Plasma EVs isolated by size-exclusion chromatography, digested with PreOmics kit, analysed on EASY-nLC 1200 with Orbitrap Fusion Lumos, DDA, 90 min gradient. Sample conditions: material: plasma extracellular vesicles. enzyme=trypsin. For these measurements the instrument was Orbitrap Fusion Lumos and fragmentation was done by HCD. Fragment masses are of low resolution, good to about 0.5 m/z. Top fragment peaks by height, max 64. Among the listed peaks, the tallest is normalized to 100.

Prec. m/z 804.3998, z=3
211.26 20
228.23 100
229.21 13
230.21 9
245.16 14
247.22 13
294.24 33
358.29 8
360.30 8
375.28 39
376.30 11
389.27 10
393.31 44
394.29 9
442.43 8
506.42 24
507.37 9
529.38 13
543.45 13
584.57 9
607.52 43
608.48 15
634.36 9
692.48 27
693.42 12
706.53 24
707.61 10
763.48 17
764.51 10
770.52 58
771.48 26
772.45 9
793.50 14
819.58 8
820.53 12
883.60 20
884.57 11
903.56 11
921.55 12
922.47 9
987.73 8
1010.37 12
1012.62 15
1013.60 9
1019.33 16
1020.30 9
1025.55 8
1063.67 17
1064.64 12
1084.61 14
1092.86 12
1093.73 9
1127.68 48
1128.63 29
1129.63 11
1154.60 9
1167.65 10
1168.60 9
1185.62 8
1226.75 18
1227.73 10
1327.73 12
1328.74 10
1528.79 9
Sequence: VQFPGYAGTYTVDELYTIVM[Oxidation]K (high, 99%)
Mods: oxidation on M20
Molecular formula: C112H167N23O34S
Theoretical neutral mass: 2410.1767 Da
Mass error: +0.4 ppm
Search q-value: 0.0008
Measured neutral mass: 2410.178 Da
Order taken from the database: V1-Q2, P4-G5, M20-K21
Annotated peaks: 294.24 -> y2; 393.31 -> y3; 506.42 -> y4; 607.52 -> y5; 770.52 -> y6; 883.60 -> y7; 442.43 -> y7 2+; 1012.62 -> y8; 1127.68 -> y9; 1226.75 -> y10; 1327.73 -> y11; 1019.33 -> y18 2+; 1092.86 -> y19 2+; 228.23 -> b2; 375.28 -> b3; 529.38 -> b5; 692.48 -> b6; 763.48 -> b7; 820.53 -> b8; 921.55 -> b9; 1084.61 -> b10; 1185.62 -> b11; 1528.79 -> b14; 211.26 -> b2-NH3; 358.29 -> b3-NH3; 1167.65 -> b11-H2O; 584.57 -> b11-H2O 2+; 1010.37 -> b18 2+ or y18-H2O 2+; 394.29 -> y3 iso1; 507.37 -> y4 iso1; 608.48 -> y5 iso1; 693.42 -> b6 iso1; 764.51 -> b7 iso1; 771.48 -> y6 iso1; 884.57 -> y7 iso1; 922.47 -> b9 iso1; 1013.60 -> y8 iso1; 1128.63 -> y9 iso1; 1168.60 -> b11-H2O iso1; 1227.73 -> y10 iso1; 1328.74 -> y11 iso1